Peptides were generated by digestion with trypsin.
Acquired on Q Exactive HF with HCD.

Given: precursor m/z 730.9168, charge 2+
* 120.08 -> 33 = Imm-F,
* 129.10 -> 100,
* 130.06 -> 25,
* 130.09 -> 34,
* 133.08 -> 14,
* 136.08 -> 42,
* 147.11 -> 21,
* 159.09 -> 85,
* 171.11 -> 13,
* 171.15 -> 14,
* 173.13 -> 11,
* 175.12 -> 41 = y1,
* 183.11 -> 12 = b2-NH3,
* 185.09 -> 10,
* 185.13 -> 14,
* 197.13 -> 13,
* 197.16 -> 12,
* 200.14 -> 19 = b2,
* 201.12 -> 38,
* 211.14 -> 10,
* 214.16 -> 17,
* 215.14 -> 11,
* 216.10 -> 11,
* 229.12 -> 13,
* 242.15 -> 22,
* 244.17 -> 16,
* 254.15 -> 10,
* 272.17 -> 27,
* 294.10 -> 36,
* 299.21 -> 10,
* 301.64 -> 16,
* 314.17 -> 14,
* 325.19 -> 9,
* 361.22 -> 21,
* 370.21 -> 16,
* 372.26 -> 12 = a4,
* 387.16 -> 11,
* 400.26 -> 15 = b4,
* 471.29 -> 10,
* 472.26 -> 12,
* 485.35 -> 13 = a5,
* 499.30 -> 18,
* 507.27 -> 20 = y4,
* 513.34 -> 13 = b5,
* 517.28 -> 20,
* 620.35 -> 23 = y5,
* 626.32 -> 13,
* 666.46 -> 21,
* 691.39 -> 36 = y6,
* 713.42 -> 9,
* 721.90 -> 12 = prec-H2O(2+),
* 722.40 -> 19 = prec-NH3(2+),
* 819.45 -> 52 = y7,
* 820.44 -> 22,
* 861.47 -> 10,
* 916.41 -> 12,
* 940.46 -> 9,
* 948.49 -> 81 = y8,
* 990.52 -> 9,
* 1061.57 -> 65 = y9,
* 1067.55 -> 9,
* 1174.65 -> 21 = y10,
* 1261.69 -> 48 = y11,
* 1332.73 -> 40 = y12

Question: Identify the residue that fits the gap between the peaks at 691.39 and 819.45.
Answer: Taking the difference yields 128.06, in agreement with glutamine (Q), residue mass 128.06.

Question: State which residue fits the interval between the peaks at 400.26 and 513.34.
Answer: With a residue mass of 113.08, leucine or isoleucine (L/I) matches the gap of 113.08.

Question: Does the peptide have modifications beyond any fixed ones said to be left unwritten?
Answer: No, none to report.

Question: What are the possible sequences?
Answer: KASLLEQALFNAR, 99%

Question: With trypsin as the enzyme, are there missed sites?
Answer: The missed-cleavage count is 1, with no cut after K1.